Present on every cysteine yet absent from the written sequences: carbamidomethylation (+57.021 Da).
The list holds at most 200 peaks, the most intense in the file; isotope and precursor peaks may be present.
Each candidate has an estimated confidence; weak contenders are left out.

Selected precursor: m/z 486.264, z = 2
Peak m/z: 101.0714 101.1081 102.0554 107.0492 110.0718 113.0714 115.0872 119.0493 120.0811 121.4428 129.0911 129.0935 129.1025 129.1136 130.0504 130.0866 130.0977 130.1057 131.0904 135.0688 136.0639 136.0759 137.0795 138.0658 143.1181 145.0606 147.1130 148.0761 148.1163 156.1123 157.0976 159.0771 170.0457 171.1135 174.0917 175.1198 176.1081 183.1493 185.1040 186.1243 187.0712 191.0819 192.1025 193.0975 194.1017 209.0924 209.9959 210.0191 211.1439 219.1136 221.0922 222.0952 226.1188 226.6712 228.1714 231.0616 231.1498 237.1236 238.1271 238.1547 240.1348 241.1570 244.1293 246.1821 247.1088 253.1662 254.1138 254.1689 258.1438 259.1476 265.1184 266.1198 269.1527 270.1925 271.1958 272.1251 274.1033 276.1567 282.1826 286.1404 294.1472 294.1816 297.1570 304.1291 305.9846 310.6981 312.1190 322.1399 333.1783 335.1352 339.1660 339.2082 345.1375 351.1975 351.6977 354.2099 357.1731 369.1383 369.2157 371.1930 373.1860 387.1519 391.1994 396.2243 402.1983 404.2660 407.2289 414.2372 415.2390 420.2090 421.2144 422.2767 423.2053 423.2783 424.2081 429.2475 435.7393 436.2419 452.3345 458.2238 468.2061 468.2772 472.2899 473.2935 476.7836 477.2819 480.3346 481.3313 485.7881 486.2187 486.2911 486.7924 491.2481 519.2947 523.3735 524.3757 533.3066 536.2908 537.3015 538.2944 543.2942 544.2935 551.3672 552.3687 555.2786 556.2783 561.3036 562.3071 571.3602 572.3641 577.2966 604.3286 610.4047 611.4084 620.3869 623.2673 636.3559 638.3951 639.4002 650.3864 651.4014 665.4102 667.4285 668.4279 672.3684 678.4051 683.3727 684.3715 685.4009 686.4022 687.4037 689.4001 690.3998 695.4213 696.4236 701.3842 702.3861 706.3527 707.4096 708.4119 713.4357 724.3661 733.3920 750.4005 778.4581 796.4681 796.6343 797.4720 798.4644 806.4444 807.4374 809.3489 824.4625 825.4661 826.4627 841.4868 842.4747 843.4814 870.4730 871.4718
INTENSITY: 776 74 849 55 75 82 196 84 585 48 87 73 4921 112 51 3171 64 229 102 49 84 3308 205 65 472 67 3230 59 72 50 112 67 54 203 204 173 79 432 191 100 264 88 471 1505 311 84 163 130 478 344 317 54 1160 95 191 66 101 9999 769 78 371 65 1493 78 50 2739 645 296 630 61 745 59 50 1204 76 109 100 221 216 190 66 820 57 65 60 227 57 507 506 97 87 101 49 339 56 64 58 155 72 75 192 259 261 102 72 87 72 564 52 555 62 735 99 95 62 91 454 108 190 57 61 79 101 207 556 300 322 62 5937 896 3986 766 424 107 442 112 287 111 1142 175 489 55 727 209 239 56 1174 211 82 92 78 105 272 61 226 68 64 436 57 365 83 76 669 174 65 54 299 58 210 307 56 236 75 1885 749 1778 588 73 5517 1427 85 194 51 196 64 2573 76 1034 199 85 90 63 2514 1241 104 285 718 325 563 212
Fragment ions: y1 (147.1130), y2 (294.1816), y3 (422.2767), y4 (537.3015), y4++ (269.1527), y5 (650.3864), y6 (707.4096), y6++ (354.2099), y7 (870.4730), y7++ (435.7393), b2 (265.1184), b3 (322.1399), y1-H2O (129.1025), y1-NH3 (130.0866), y3-H2O (404.2660), y4-H2O (519.2947), y6-H2O (689.4001), b2-H2O (247.1088), b3-H2O (304.1291), a2 (237.1236), a3 (294.1472), internal GI-CO (143.1181), internal GI (171.1135), internal YG-CO (193.0975), internal YG (221.0922), internal DK (244.1293), internal GID (286.1404), internal DKF (391.1994), internal GIDK (414.2372), imm(K) (101.1081), imm(F) (120.0811), imm(Y) (136.0759), y1-NH3 13C (131.0904), imm(Y) 13C (137.0795), y1 13C (148.1163), internal YG-CO 13C (194.1017), internal YG 13C (222.0952), a2 13C (238.1271), b2 13C (266.1198), internal GIDK 13C (415.2390), y3 13C (423.2783), y7++ 13C (436.2419), y6-H2O 13C (690.3998), y6 13C (708.4119), y7 13C (871.4718)
Suggested sequence: TYGIDKFK
How sure: near certain
Modifications: none
Elemental formula: C46H70N10O13
Explained intensity: 45%
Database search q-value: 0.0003
Protein: DNA-(apurinic or apyrimidinic site) lyase (CD630_01910, Q18CT2)
Position in protein: 263-270
Species: Clostridioides difficile
Residues whose order the peaks leave open: none

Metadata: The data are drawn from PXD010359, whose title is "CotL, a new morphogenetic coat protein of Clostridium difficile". Sample organism: Clostridioides difficile 630. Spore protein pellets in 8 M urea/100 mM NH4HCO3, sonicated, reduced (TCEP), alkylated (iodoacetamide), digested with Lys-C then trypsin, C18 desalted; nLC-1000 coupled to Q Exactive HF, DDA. Sample conditions: strain: 630; material: spores; extract: total spore proteins, urea 8 M. The proteins were cleaved with trypsin. Fragmentation by HCD; spectra measured on Q Exactive HF.